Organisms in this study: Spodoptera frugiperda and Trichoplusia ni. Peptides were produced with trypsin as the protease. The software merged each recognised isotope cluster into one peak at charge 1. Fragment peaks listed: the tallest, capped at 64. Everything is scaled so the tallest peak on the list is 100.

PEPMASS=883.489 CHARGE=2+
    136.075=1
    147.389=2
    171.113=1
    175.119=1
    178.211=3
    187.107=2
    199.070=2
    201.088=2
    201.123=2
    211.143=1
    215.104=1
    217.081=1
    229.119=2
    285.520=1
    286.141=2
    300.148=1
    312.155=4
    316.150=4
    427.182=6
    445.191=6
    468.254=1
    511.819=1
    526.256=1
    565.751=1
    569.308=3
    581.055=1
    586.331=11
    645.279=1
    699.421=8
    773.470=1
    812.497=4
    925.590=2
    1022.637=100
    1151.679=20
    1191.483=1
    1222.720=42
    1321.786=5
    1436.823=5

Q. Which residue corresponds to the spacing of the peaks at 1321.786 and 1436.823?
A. The peaks are 115.037 apart, matching aspartate (D) with residue mass 115.027.

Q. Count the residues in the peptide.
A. Length: 16 residues.

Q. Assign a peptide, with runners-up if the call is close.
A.
1) ESIDVAEPIILPNLSR (99%)

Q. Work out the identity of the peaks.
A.
int(VA): 171.11
y1: 175.12
int(DV-CO): 187.11
b2-H2O: 199.07
int(AE): 201.09
int(SI): 201.12
int(PI): 211.14
int(DV): 215.10
b2: 217.08
int(ID): 229.12
int(DVA): 286.14
b3-H2O: 312.16
int(SID): 316.15
b4-H2O: 427.18
b4: 445.19
y9++: 511.82
b5-H2O: 526.26
y5-NH3: 569.31
y5: 586.33
y6: 699.42
y7: 812.50
y8: 925.59
y9: 1022.64
y10: 1151.68
y11: 1222.72
y12: 1321.79
y13: 1436.82